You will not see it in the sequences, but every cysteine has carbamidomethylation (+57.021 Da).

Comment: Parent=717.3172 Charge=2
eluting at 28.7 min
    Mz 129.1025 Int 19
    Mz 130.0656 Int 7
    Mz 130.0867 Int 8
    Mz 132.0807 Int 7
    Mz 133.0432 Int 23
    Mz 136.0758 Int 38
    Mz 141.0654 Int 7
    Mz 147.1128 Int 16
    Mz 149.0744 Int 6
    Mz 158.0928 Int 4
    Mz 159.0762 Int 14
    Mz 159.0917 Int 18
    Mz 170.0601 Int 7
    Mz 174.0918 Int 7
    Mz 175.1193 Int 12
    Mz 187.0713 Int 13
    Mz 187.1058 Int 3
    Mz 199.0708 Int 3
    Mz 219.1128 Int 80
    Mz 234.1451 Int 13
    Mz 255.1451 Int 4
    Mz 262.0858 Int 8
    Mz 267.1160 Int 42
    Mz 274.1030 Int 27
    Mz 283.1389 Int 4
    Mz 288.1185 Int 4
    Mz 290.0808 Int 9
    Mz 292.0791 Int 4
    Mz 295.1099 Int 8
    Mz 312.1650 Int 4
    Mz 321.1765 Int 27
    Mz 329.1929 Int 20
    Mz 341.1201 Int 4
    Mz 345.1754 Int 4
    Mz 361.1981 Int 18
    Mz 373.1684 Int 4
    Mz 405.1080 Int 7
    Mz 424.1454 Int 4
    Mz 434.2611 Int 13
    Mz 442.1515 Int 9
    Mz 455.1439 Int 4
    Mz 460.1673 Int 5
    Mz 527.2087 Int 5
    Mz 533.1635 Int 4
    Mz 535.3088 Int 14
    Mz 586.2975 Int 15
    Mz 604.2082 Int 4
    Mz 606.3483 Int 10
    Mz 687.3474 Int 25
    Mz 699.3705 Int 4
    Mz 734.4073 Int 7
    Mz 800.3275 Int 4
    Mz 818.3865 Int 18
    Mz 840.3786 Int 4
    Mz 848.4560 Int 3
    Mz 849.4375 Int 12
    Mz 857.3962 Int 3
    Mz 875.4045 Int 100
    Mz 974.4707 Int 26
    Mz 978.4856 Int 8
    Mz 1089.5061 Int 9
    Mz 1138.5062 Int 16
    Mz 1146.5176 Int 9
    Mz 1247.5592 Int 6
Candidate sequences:
1) GETGDVGMTGAEGPR, 0.99
Mods: none
Formula: C56H92N18O24S
Monoisotopic mass: 1432.6253 Da
Precursor error: -3.8 ppm
Measured neutral mass: 1432.620 Da
Order taken from the database: G1-E2, G10-E12, G13-P14
Fragment ions:
| m/z | ion |
|---|---|
| 175.1193 | y(1) |
| 329.1929 | y(3) |
| 586.2975 | y(6) |
| 687.3474 | y(7) |
| 818.3865 | y(8) |
| 875.4045 | y(9) |
| 974.4707 | y(10) |
| 1089.5061 | y(11) |
| 1146.5176 | y(12) |
| 1247.5592 | y(13) |
| 187.0713 | b(2) |
| 288.1185 | b(3) |
| 460.1673 | b(5) |
| 158.0928 | y(1)-NH3 |
| 255.1451 | y(2)-NH3 |
| 312.1650 | y(3)-NH3 |
| 857.3962 | y(9)-H2O |
| 442.1515 | b(5)-H2O |
| 159.0762 | a(2) |
| 274.1030 | TGD internal |

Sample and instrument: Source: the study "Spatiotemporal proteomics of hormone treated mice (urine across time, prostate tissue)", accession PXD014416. The material is from Mus musculus. The proteins were cleaved with trypsin. The fragmentation method was HCD, and the measurements were made on Q Exactive.